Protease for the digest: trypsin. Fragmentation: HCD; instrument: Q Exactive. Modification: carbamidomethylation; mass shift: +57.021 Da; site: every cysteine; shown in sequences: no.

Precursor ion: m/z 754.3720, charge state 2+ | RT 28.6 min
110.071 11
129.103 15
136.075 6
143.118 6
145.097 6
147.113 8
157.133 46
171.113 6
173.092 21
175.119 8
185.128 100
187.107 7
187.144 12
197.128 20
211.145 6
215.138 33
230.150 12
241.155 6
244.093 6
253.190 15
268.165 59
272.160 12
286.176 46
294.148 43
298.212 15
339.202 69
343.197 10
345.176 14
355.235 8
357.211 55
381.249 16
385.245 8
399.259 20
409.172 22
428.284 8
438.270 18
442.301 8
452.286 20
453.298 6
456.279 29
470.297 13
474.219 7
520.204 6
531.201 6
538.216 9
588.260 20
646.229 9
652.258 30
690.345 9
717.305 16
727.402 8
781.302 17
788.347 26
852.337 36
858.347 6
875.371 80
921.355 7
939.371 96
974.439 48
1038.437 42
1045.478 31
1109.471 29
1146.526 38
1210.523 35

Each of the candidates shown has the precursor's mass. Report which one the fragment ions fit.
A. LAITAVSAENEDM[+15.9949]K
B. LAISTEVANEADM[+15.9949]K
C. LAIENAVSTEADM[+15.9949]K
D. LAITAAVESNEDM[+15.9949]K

Answer: A
b and y ions matched in the spectrum: 15 for A, 7 for B, 6 for C and 12 for D.

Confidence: firm, 99%
Peaks accounted for: 185.128 [b2] | 939.371 [y8] | 875.371 [y8-CH4SO] | 268.165 [AIT-H2O internal] | 357.211 [AITA internal] | 974.439 [y9-CH4SO] | 157.133 [a2] | 286.176 [AIT internal] | 294.148 [y2] | 1038.437 [y9] | 1146.526 [y11-CH4SO] | 852.337 [y7] | 1210.523 [y11] | 215.138 [IT internal] | 1045.478 [y10-CH4SO] | 652.258 [y5] | 1109.471 [y10] | 409.172 [y3] | 173.092 [TA internal] | 588.260 [y5-CH4SO] | 197.128 [IT-H2O internal] | 399.259 [b4] | 452.286 [b5-H2O] | 781.302 [y6] | 717.305 [y6-CH4SO] | 381.249 [b4-H2O] | 298.212 [b3] | 129.103 [y1-H2O] | 345.176 [y3-CH4SO] | 470.297 [b5] | 272.160 [TAV internal] | 230.150 [y2-CH4SO] | 187.144 [IT-CO internal] | 538.216 [y4] | 147.113 [y1] | 385.245 [ITAV internal] | 442.301 [a5] | 187.107 [VS internal] | 921.355 [y8-H2O] | 474.219 [y4-CH4SO] | 145.097 [TA-CO internal] | 171.113 [AV internal] | 520.204 [y4-H2O] | 143.118 [AV-CO internal] | 244.093 [EN internal]